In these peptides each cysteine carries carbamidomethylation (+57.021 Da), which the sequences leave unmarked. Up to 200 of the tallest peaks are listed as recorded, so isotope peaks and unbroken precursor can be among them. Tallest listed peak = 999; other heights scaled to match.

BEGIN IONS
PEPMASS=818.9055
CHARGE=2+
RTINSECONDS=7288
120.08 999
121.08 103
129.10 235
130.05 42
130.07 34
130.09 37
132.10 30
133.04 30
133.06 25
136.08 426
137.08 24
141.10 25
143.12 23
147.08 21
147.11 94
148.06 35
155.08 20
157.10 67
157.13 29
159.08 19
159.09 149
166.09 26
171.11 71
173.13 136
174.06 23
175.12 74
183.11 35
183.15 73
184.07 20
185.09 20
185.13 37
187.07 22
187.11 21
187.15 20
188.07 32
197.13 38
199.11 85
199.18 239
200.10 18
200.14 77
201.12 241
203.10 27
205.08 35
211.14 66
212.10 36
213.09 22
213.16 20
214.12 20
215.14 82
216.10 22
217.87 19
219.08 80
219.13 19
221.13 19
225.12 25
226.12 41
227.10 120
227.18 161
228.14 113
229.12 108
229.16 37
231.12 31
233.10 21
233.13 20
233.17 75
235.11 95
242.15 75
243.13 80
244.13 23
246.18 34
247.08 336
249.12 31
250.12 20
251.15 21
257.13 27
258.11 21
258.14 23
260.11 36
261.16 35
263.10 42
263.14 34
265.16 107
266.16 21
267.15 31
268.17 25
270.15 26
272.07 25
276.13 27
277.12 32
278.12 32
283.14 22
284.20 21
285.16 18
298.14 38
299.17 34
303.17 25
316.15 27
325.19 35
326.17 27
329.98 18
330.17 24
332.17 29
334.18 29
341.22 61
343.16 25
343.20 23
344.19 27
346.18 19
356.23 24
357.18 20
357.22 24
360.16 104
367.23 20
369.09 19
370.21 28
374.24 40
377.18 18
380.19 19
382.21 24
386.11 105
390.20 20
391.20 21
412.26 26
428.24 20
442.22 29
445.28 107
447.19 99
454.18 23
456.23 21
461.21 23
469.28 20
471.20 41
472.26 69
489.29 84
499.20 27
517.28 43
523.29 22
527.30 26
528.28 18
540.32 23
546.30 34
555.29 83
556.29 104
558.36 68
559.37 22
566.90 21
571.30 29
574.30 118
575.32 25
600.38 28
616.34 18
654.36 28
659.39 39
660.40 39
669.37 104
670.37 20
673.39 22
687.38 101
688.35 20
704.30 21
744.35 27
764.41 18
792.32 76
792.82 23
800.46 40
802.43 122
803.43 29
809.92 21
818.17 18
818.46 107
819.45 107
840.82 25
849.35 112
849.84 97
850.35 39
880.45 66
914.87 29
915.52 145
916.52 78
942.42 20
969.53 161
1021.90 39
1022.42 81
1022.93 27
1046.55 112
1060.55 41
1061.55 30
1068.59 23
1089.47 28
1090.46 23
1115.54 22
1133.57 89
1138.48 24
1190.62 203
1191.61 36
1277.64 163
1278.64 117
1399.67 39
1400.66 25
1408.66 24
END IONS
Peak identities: 147.11 is y1, 246.18 is y2, 374.24 is y3, 445.28 is y4, 558.36 is y5, 673.39 is y6, 802.43 is y7, 915.52 is y8, 1046.55 is y9, 1190.62 is y11, 1277.64 is y12, 247.08 is b2, 360.16 is b3, 447.19 is b4, 129.10 is y1-H2O, 130.09 is y1-NH3, 229.16 is y2-NH3, 356.23 is y3-H2O, 357.22 is y3-NH3, 219.08 is a2, 332.17 is a3, 258.14 is internal LSG, 298.14 is internal DLS-H2O, 299.17 is internal AQV, 316.15 is internal DLS, 412.26 is internal IAQV, 559.37 is y5+i, 916.52 is y8+i, 1191.61 is y11+i, 1278.64 is y12+i
Match: MDLSGSMLEDIAQVK
Conf.: 99%
Mods: none
Theoretical neutral mass: 1635.7848 Da
Error: +7.1 ppm
Bonds covered: 12 of 14
Measured neutral mass: 1635.796 Da
Termini: one end was not made by the enzyme
Residues whose order the peaks leave open: M1-D2, G5-S6

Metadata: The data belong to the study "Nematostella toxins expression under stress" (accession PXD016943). Taxon: Nematostella vectensis. Proteolytic enzyme: trypsin. Instrument used: Q Exactive. Fragmentation used: HCD.